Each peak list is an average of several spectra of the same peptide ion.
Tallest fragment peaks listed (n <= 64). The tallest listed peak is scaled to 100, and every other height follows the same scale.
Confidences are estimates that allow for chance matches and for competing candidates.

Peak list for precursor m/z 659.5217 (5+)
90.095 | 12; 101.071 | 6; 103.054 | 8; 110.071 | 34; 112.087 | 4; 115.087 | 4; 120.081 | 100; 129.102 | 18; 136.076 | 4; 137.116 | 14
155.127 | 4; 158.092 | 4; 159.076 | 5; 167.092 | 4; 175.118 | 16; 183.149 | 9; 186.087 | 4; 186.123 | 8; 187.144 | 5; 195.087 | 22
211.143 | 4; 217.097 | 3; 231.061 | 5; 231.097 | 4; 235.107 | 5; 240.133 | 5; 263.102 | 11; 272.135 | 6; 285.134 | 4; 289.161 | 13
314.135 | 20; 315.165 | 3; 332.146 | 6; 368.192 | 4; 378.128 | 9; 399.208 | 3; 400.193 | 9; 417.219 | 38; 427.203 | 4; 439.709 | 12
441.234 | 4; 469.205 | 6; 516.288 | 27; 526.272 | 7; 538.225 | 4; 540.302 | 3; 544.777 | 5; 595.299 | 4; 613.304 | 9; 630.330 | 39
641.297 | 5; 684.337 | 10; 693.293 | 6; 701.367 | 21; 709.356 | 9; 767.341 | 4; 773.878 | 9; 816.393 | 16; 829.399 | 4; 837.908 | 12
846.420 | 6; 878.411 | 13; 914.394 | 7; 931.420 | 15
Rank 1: HGHHSHGKPLTEVEQKAAN(deam)GVFDDANVQNR (99%)
Mods: deamidation on N19
Formula: C139H213N47O47
Theoretical neutral mass: 3292.5722 Da
Share of listed intensity explained: 83%
Backbone bonds with an ion: 18 of 29
Organism: Escherichia coli
Order not shown by the fragments: H1-G2, S5-H6, G7-K8, P9-L10, E12-V13, K16-F22
Ions assigned: 175.118 [y(1)], 289.161 [y(2)], 417.219 [y(3)], 516.288 [y(4)], 630.330 [y(5)], 701.367 [y(6)], 816.393 [y(7)], 931.420 [y(8)], 195.087 [b(2)], 332.146 [b(3)], 469.205 [b(4)], 235.107 [b(4) 2+], 693.293 [b(6)], 878.411 [b(8)], 439.709 [b(8) 2+], 544.777 [b(10) 2+], 595.299 [b(11) 2+], 709.356 [b(13) 2+], 773.878 [b(14) 2+], 837.908 [b(15) 2+], 158.092 [y(1)-NH3], 272.135 [y(2)-NH3], 399.208 [y(3)-H2O], 400.193 [y(3)-NH3], 613.304 [y(5)-NH3], 684.337 [y(6)-NH3], 914.394 [y(8)-NH3], 314.135 [b(3)-H2O], 538.225 [b(5)-H2O], 829.399 [b(15)-NH3 2+], 167.092 [a(2)], 183.149 [PL-CO internal], 186.087 [AN internal], 186.123 [GK internal], 211.143 [PL internal], 231.061 [DD internal], 231.097 [TE internal], 263.102 [FD internal], 378.128 [FDD internal], 441.234 [PLTE internal], 540.302 [PLTEV internal], 101.071 [immonium Q], 110.071 [immonium H], 112.087 [immonium R-NH3], 120.081 [immonium F]

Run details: Source organism: Escherichia coli. Spectra were acquired by HCD fragmentation.